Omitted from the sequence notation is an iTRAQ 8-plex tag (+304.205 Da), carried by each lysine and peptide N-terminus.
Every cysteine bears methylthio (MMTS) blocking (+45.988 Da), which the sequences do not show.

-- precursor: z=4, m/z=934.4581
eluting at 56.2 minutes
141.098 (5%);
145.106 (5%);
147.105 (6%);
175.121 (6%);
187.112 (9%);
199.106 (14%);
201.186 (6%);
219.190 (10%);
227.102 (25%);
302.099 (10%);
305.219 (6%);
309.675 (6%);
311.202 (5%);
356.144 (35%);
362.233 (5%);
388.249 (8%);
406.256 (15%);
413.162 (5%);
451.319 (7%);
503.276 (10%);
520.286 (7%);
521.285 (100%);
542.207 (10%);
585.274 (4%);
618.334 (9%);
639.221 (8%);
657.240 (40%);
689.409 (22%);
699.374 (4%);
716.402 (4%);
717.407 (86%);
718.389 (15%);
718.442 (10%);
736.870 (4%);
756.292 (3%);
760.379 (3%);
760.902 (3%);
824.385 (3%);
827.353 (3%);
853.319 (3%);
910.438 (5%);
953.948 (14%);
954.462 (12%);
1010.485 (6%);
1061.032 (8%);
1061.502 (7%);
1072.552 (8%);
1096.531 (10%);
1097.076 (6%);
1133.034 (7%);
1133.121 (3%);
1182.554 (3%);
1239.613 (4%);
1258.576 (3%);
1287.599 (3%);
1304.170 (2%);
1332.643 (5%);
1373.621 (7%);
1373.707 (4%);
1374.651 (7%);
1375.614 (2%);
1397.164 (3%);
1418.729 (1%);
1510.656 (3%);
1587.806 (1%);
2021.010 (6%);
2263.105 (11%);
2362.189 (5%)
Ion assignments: 175.121 = y1+; 199.106 = int. PE-CO; 227.102 = int. PE; 302.099 = int. GED; 356.144 = int. PEE; 406.256 = b1+; 413.162 = int. PEEG; 503.276 = b2-H2O+; 521.285 = b2+; 542.207 = int. PEEGE; 618.334 = b3+; 689.409 = a4+; 717.407 = b4+; 824.385 = y13++; 910.438 = y15++; 953.948 = y16++; 1010.485 = y17++; 1061.032 = y18++; 1072.552 = b7+; 1096.531 = y19++; 1287.599 = y10-NH3+; 1373.621 = b10+; 2263.105 = y20+; 2362.189 = y21+
Possible sequences:
1. TDPVPEEGEDVAATISATETLSEEEQEELRR | 90%
Modifications: only the fixed ones | Molecular formula: C148[13C]7H252N41[15N]O64 | Precursor mass error: +1.9 ppm | Intensity explained: 62% | From protein: Tumor protein D52 (TPD52, P55327) | Protein's organism: Homo sapiens | Neutral mass: 3733.803 Da | Stretches of unproven order: P5-E7, G8-D10, A17-T18, E19-R30

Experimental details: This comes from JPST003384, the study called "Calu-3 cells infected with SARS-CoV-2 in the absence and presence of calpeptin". organism=Homo sapiens. Sample details: strain: Calu-3; material: cells. Proteolysis: trypsin. The spectra were recorded on TripleTOF 5600.